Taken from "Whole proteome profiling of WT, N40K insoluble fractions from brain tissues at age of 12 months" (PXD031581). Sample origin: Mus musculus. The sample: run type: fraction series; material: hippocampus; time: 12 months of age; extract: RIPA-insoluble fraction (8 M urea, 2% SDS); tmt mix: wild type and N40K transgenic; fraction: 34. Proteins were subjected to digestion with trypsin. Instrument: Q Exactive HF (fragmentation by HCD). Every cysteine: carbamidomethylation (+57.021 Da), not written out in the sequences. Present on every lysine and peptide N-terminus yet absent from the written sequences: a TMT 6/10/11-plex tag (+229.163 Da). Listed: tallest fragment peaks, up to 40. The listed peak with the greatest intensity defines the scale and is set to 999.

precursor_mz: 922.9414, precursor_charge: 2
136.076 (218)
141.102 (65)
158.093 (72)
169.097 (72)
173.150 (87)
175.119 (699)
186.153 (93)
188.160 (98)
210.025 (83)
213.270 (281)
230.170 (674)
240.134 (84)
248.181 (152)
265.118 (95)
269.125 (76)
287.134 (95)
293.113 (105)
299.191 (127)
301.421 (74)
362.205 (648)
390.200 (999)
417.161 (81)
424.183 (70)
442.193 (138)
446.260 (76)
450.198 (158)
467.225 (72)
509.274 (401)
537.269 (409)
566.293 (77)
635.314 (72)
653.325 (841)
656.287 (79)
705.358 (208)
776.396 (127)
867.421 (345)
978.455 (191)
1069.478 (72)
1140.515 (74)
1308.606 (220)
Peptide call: CFPAASDVN[Deamidated]SVYER (0.99)
Mods: deamidation on N9
Formula: C77[13C]4H122N19[15N]O27S
Share of listed intensity explained: 85%
Source protein: SH3 and multiple ankyrin repeat domains protein 2 (Shank2, Q80Z38)
Species: Mus musculus
Residues the ladder does not order: P3-A4, S6-D7, V8-N9, Y12-E13
Labelled peaks:
- y1, 175.12
- y3, 467.23
- y4, 566.29
- y5, 653.33
- y7, 867.42
- y9, 1069.48
- y10, 1140.52
- y12, 1308.61
- b1, 390.20
- b2, 537.27
- b4, 705.36
- b5, 776.40
- b7, 978.46
- y1-17, 158.09
- y2-17, 287.13
- y3-17, 450.20
- y5-18, 635.31
- a1, 362.21
- a2, 509.27
- PA-28 internal, 141.10
- PA internal, 169.10
- PAA internal, 240.13
- YE-28 internal, 265.12
- YE internal, 293.11
- SDVN[Deamidated] internal, 417.16
- PAASD internal, 442.19
- imm(Y), 136.08
- cleaved tag, 230.17